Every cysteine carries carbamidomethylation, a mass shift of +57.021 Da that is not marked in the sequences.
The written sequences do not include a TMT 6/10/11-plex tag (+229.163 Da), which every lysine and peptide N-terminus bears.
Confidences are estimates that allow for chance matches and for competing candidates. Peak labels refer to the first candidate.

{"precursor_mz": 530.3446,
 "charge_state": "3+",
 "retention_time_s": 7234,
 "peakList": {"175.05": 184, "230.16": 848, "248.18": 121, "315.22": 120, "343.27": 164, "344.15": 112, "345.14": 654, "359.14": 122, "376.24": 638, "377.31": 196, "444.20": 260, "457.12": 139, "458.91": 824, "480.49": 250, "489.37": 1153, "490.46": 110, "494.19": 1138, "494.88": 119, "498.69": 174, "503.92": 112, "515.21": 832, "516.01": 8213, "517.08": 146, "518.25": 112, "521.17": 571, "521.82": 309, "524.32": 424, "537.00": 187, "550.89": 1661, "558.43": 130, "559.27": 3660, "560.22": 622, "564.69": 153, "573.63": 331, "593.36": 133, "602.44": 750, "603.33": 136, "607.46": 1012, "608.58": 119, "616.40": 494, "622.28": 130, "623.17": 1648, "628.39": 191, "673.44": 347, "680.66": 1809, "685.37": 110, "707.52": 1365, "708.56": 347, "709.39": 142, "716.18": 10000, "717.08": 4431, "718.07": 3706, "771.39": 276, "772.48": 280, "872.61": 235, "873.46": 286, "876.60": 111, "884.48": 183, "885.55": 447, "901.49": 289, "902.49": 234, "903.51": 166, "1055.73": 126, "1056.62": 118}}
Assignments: b1 345.14, y1 376.24, y1+i 377.31, b2 444.20, b4^2 458.91, y2 489.37, y2+i 490.46, b5^2 494.19, y5^2 516.01, precursor-H2O^3 524.32, b6^2 550.89, b3 559.27, b3+i 560.22, y6^2 573.63, y3 602.44, y3+i 603.33, b7^2 607.46, y7^2 623.17, y4 673.44
First choice: DVDKALLK
Certainty: 99%
Other candidates: none found
Monoisotopic mass: 1588.0168 Da; Observed mass: 1588.012 Da; Order not shown by the fragments: none

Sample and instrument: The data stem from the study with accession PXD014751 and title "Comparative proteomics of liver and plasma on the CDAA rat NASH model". Material from Rattus norvegicus was analysed. Recorded for this sample: strain: Han Wistar (RjHan:WI); time: 12 weeks on diet; diet: CDAA and CSAA animals mixed in one TMT plex. Proteolytic enzyme: trypsin. Fragmentation was carried out by CID, with Orbitrap Fusion Lumos as the instrument. MS2 resolution: low (0.5 m/z tolerance).